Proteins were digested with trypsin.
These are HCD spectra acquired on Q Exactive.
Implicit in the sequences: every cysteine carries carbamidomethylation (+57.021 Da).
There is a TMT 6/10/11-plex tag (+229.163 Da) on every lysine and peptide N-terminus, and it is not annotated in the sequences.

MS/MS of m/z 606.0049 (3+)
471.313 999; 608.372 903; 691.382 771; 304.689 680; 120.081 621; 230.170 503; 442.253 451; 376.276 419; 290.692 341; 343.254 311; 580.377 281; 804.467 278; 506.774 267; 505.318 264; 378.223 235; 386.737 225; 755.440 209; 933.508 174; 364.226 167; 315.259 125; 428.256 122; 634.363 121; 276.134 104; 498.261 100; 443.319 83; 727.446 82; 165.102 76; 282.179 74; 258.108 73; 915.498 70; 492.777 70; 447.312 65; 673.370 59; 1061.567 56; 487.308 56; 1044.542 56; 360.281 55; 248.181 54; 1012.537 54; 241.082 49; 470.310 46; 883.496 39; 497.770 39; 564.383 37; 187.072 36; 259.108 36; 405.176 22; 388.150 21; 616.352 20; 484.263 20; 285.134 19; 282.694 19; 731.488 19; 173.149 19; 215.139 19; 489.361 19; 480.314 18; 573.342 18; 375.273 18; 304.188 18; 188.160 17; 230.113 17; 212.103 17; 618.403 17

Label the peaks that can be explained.
471.313 b2 | 608.372 b3 | 691.382 y4 | 304.689 b3++ | 120.081 immonium F | 230.170 intact tag | 442.253 b5++ | 376.276 y1 | 343.254 b1 | 580.377 a3 | 804.467 y5 | 506.774 b6++ | 505.318 y2 | 378.223 b4++ | 755.440 b4 | 933.508 y6 | 315.259 a1 | 634.363 y3 | 276.134 internal FQ | 498.261 b6-NH3++ | 443.319 a2 | 727.446 a4 | 258.108 internal QE | 915.498 y6-H2O | 673.370 y4-H2O | 1061.567 y7 | 487.308 y2-H2O | 1044.542 y7-NH3 | 1012.537 b6 | 883.496 b5 | 497.770 b6-H2O++ | 187.072 internal GE | 405.176 internal FQE | 616.352 y3-H2O | 285.134 internal HF | 230.113 internal QE-CO

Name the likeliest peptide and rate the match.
{"LQHFQELGEEK": 0.99}